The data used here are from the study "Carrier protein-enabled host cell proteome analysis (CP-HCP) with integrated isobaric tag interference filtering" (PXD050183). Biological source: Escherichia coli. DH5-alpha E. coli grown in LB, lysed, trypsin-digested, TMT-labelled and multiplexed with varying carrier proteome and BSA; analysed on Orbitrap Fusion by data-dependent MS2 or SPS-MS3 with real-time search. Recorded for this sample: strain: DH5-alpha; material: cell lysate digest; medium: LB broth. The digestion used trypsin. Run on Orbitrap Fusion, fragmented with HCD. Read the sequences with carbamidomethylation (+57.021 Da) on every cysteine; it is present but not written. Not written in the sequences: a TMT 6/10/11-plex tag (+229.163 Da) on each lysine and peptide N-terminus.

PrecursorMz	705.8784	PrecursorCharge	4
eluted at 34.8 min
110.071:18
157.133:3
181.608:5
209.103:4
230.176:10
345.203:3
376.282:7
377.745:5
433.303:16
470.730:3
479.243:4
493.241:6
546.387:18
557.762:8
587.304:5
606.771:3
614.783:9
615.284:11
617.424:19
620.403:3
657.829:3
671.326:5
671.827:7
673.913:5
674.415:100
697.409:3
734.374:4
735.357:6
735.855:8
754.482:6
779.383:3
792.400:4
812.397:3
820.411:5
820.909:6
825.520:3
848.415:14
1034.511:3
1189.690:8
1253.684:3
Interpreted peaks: immonium H 110.071 | AH internal 209.103 | y1 376.282 | y5 2+ 377.745 | y2 433.303 | b6 2+ 493.241 | y3 546.387 | b7 2+ 557.762 | b3 587.304 | b8 2+ 614.783 | b8 2+ isotope 615.284 | y4 617.424 | b9 2+ 671.326 | b9 2+ isotope 671.827 | b4 734.374 | b10 2+ 735.357 | b10 2+ isotope 735.855 | y5 754.482 | b12 2+ 820.411 | b12 2+ isotope 820.909 | y6 825.520 | b5 848.415
Suggested sequence: NNEFNHENLQLGINEAHALGK [99%]
Chemical formula: C117[13C]8H196N34[15N]2O38
Cleavages seen: 15 of 20
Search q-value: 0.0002
Neutral mass: 2819.484 Da
Stretches of unproven order: N1-E3, L11-G12, I13-E15